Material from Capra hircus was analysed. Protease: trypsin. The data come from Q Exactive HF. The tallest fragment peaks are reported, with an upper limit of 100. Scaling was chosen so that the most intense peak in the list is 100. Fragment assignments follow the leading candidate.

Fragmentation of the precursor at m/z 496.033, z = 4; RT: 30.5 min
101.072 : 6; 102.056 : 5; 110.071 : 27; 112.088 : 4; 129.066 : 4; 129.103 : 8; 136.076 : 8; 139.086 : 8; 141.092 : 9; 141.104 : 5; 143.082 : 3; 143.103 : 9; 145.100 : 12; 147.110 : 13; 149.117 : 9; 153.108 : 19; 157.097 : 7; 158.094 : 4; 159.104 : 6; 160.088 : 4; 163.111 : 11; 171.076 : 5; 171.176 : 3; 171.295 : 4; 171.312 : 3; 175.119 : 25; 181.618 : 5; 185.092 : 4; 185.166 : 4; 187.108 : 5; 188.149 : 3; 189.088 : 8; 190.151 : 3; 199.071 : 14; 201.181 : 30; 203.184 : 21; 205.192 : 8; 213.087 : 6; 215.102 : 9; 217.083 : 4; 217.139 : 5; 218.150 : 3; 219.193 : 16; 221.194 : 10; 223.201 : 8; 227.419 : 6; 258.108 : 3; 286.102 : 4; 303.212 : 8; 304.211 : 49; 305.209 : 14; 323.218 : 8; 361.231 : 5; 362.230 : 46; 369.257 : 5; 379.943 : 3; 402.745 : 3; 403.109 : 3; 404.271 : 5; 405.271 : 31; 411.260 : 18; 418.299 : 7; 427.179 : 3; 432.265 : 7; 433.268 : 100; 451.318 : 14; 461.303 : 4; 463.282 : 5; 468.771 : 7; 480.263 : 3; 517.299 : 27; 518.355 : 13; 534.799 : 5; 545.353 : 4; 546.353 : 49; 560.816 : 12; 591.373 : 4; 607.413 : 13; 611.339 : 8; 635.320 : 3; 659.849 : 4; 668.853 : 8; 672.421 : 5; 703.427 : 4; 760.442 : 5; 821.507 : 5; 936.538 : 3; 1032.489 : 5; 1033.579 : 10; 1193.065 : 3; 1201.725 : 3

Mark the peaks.
m/z 433.27: b2
m/z 304.21: y2 2+
m/z 546.35: b3
m/z 362.23: b1
m/z 405.27: a2
m/z 517.30: y6 2+
m/z 175.12: y1
m/z 411.26: y4 2+
m/z 305.21: whole tag
m/z 518.36: a3
m/z 607.41: y2
m/z 560.82: y7 2+
m/z 1033.58: y6
m/z 215.10: internal VD
m/z 668.85: y9 2+
m/z 189.09: internal TS
m/z 611.34: y8 2+
m/z 468.77: y5 2+
m/z 157.10: internal SP-CO
m/z 213.09: internal PD
m/z 187.11: internal VD-CO
m/z 821.51: y4
m/z 171.08: internal TS-H2O
m/z 760.44: b5
m/z 112.09: Imm-R-NH3
m/z 659.85: y9-H2O 2+
m/z 158.09: y1-NH3
m/z 185.09: internal SP
m/z 936.54: y5
m/z 427.18: internal PDVD
m/z 402.75: y4-NH3 2+

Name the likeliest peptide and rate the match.
(itraq8)-GAIVDTSPDVDK(itraq8)R (99%)

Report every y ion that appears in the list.
y1, y2, y4, y5, y6, y7, y8 and y9.

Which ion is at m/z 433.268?
The ion b2 accounts for m/z 433.268: the first 2 residues (GA), charge 1+.

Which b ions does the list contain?
b1, b2, b3 and b5.